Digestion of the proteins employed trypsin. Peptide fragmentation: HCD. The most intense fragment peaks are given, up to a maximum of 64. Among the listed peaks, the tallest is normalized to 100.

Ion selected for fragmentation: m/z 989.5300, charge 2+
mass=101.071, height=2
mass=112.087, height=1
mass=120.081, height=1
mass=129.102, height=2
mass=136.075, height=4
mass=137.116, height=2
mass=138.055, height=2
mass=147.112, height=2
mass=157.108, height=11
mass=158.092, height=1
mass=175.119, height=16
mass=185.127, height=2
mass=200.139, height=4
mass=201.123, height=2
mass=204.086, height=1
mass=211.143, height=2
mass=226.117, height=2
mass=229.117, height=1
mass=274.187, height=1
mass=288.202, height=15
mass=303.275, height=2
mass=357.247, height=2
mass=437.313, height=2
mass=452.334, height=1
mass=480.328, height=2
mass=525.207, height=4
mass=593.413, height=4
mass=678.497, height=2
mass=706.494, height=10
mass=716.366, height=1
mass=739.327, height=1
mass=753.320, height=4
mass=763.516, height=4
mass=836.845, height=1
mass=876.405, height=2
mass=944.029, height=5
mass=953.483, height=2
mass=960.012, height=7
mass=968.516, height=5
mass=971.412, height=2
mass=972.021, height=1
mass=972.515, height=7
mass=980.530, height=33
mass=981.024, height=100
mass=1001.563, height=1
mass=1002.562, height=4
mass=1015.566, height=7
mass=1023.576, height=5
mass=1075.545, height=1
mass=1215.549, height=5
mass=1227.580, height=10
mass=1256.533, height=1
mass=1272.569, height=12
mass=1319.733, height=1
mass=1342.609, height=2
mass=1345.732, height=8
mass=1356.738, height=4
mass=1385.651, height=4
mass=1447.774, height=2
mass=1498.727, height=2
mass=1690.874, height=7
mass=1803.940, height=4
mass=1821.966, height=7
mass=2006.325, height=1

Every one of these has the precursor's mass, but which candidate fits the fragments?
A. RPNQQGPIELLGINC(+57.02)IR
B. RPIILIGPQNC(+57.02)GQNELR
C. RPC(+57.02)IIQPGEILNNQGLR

B, namely RPIILIGPQNC(+57.02)GQNELR. The b and y ion matches total 5 for A, 17 for B and 5 for C.

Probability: 0.99
Fragment annotation: 981.024 (prec-NH3 2+) | 980.530 (prec-H2O 2+) | 175.119 (y(1)) | 288.202 (y(2)) | 1272.569 (y(11)) | 157.108 (y(1)-H2O) | 706.494 (b(6)) | 1821.966 (y(16)) | 1690.874 (b(15)) | 1215.549 (y(10)) | 593.413 (b(5)) | 763.516 (b(7)) | 1803.940 (b(16)) | 1385.651 (y(12)) | 480.328 (b(4)) | 1447.774 (b(13)) | 1498.727 (y(13)) | 211.143 (internal PI) | 678.497 (a(6)) | 437.313 (internal PIIL) | 876.405 (y(7)) | 101.071 (imm(Q)) | 226.117 (internal PQ) | 716.366 (y(6)) | 452.334 (a(4)) | 112.087 (imm(R-NH3)) | 1319.733 (b(12)) | 158.092 (y(1)-NH3)